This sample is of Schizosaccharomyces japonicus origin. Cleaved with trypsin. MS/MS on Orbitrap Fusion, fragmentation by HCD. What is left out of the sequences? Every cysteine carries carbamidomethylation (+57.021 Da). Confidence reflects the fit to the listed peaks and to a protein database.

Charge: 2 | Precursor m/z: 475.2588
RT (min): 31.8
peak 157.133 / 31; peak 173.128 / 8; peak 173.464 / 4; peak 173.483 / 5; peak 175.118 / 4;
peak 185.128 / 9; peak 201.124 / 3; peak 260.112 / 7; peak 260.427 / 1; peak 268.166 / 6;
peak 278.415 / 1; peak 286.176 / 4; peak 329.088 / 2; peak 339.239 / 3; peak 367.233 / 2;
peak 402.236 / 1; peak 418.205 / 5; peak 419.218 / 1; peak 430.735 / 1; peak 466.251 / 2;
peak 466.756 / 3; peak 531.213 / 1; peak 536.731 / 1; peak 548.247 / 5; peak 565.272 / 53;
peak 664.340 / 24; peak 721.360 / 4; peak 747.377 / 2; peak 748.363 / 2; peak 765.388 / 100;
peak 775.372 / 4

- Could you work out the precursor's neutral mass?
  Take the m/z, subtract 1.00728, multiply what remains by 2, and you get 948.503 Da.

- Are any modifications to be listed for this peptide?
  Negative.

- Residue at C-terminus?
  It is arginine (R).

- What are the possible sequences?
  AITVFNER
Confidence in the match: very high, 99%
Runners-up: n/a

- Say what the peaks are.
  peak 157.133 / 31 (a2); peak 173.128 / 8 (int(TV-28)); peak 173.464 / 4 (?); peak 173.483 / 5 (?); peak 175.118 / 4 (y1);
peak 185.128 / 9 (b2); peak 201.124 / 3 (int(TV)); peak 260.112 / 7 (?); peak 260.427 / 1 (?); peak 268.166 / 6 (b3-18);
peak 278.415 / 1 (?); peak 286.176 / 4 (b3); peak 329.088 / 2 (?); peak 339.239 / 3 (?); peak 367.233 / 2 (b4-18);
peak 402.236 / 1 (?); peak 418.205 / 5 (y3); peak 419.218 / 1 (?); peak 430.735 / 1 (y7-18^2+); peak 466.251 / 2 (p-18^2+);
peak 466.756 / 3 (?); peak 531.213 / 1 (?); peak 536.731 / 1 (?); peak 548.247 / 5 (y4-17); peak 565.272 / 53 (y4);
peak 664.340 / 24 (y5); peak 721.360 / 4 (?); peak 747.377 / 2 (y6-18); peak 748.363 / 2 (y6-17); peak 765.388 / 100 (y6);
peak 775.372 / 4 (?)

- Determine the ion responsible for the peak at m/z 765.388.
  m/z 765.388: y6, the last 6 residues (TVFNER), charge 1+.

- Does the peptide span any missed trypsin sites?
  Missed sites: 0.

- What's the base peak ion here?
  m/z 765.388 represents y6, namely the last 6 residues (TVFNER), charge 1+.

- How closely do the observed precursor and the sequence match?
  By calculation the m/z is 475.2587, which means an error of +0.2 ppm.